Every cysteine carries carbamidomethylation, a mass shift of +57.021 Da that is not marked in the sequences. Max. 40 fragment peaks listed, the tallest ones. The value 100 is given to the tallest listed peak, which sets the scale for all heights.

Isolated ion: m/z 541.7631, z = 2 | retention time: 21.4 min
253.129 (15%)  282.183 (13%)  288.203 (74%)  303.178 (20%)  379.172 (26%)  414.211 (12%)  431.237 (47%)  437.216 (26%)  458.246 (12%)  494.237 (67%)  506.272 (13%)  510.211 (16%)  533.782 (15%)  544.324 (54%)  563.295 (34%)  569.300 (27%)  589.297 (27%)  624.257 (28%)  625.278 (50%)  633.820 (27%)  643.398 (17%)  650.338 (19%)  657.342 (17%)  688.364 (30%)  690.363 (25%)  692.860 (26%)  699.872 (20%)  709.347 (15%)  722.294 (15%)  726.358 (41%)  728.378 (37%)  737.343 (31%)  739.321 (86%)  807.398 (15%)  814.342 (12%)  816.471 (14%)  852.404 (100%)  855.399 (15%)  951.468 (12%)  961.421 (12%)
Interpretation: MVINMGPSHP
Chance of being right: 0.90
Mass error: +6.3 ppm | Bond coverage: 7 of 9 | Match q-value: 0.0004 | From protein: NADH-quinone oxidoreductase subunit D (nuoD, Q1D8S7) | Residues: 32-41 | Measured neutral mass: 1081.512 Da | Termini: one end was not made by the enzyme
Identified fragments:
- 253.129: y2
- 379.172: internal GPSH
- 437.216: y4
- 458.246: b4
- 494.237: y5
- 625.278: y6
- 722.294: y7-17
- 739.321: y7
- 852.404: y8
- 951.468: y9

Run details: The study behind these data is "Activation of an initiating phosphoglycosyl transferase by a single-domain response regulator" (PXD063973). Biological source: Myxococcus xanthus DK 1622. Sample details: strain: DK1622 background; material: cells. Protein digestion was performed with trypsin. Instrument and fragmentation method: Orbitrap Exploris 480, HCD.